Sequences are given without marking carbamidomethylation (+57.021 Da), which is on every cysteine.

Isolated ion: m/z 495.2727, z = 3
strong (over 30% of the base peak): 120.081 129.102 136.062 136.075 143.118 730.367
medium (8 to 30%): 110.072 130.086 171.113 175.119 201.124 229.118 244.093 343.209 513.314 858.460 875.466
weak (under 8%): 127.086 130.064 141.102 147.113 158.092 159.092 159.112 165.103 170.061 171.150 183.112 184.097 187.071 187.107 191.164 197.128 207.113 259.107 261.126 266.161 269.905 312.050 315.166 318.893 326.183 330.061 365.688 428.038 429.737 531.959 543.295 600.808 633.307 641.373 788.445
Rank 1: GLLDAGVKPCGLGAR (confidence 99%)
Molecular formula: C63H110N20O19S
Precursor mass error: -1.0 ppm
Matched intensity: 29%
Cleavages seen: 7 of 14
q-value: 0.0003
Protein match: Aminomethyltransferase (gcvT, A6TDR7)
Order taken from the database: G1-L2, A5-V7, C10-A14
Annotation:
  730.367 y7
  143.118 a2
  175.119 y1
  244.093 int DAG
  171.113 b2
  858.460 y8
  600.808 y12++
  633.307 y6
  429.737 y8++
  543.295 y11++
  365.688 y7++
  158.092 y1-NH3

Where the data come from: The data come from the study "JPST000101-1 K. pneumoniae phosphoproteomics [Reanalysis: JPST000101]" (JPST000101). Species of origin: Klebsiella pneumoniae. Conditions of this sample: extract: phosphopeptide enrichment. Enzyme: trypsin. The peptides were measured on TripleTOF 5600.